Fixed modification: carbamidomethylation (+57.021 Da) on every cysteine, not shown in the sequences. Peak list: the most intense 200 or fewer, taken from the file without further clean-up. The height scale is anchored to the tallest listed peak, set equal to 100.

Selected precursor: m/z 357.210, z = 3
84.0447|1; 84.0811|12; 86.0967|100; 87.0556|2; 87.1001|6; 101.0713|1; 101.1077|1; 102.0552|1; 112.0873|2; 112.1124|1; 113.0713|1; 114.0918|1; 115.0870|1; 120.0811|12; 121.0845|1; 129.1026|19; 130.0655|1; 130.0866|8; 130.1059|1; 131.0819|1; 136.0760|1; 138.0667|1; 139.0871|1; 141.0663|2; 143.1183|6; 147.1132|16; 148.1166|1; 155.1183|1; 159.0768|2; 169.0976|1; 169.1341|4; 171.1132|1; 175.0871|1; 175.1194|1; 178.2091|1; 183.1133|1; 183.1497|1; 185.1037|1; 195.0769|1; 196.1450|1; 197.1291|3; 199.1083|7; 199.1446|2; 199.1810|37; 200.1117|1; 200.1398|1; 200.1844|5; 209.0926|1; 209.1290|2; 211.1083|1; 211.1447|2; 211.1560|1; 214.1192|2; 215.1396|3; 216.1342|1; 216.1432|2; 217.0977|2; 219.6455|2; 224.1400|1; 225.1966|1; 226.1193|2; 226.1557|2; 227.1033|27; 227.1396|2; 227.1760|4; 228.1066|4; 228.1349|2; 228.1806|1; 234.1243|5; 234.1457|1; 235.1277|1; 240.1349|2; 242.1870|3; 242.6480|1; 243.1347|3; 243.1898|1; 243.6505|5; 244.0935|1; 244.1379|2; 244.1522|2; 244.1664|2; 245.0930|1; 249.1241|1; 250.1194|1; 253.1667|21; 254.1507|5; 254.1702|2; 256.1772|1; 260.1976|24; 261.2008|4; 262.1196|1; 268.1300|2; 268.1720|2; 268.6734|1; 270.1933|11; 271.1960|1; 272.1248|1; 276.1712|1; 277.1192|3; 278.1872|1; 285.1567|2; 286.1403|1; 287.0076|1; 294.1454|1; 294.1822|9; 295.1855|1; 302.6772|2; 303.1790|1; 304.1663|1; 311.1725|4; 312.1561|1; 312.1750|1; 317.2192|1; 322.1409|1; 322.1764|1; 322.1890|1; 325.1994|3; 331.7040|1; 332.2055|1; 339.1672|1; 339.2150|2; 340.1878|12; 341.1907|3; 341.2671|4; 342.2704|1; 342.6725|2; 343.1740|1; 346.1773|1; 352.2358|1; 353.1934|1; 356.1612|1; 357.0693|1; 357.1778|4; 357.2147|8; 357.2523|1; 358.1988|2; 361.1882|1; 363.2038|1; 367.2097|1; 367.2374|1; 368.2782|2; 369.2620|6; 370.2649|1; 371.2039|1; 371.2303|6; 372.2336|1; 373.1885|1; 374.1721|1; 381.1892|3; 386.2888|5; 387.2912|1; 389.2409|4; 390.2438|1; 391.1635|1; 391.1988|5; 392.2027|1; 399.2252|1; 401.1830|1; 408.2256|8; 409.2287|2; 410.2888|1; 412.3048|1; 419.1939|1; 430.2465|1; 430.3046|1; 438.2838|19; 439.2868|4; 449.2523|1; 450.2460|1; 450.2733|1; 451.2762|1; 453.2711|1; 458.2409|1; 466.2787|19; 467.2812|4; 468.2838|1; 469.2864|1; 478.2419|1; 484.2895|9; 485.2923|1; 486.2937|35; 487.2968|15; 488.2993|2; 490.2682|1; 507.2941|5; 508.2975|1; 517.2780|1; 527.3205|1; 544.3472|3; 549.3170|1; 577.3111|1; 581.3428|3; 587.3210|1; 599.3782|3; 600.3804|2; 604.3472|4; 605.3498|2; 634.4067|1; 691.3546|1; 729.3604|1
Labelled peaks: 147.1132 = y1 +K, 260.1976 = y2 +I, 389.2409 = y3 +E, 486.2937 = y4 +P, 243.6505 = y4²⁺, 599.3782 = y5 +I, 171.1132 = b1 +[+42.0106]-K, 129.1026 = y1-H2O, 130.0866 = y1-NH3, 371.2303 = y3-H2O, 468.2838 = y4-H2O, 340.1878 = b3-NH3, 143.1183 = a1, 242.1870 = a2, 357.2147 = parent³⁺, 453.2711 = IPEI internal, 84.0447 = imm E-H2O, 84.0811 = imm K-NH3, 86.0967 = imm L/I, 87.0556 = imm N, 101.1077 = imm K, 102.0552 = imm E, 87.1001 = imm L/I isotope, 130.1059 = y1-H2O isotope, 148.1166 = y1 isotope, 243.1898 = a2 isotope, 244.1522 = y4²⁺ isotope, 261.2008 = y2 isotope, 341.1907 = b3-NH3 isotope, 372.2336 = y3-H2O isotope, 390.2438 = y3 isotope, 469.2864 = y4-H2O isotope, 487.2968 = y4 isotope, 488.2993 = y4 2nd isotope, 600.3804 = y5 isotope
Candidates:
#1 [+42.0106]-KVSNIPEIK: weak, 45%
#2 [+42.0106]-KVSNIEPIK: very weak, 30%
These differ by one swap of neighbours.
Observed mass: 1068.608 Da

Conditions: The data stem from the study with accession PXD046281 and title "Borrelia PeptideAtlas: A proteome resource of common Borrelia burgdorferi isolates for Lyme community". The sample derives from Borreliella burgdorferi. Recorded for this sample: run type: fraction series; strain: B31-5A4; extract: total proteome, high pH reversed-phase fractionation; fraction: fraction 9.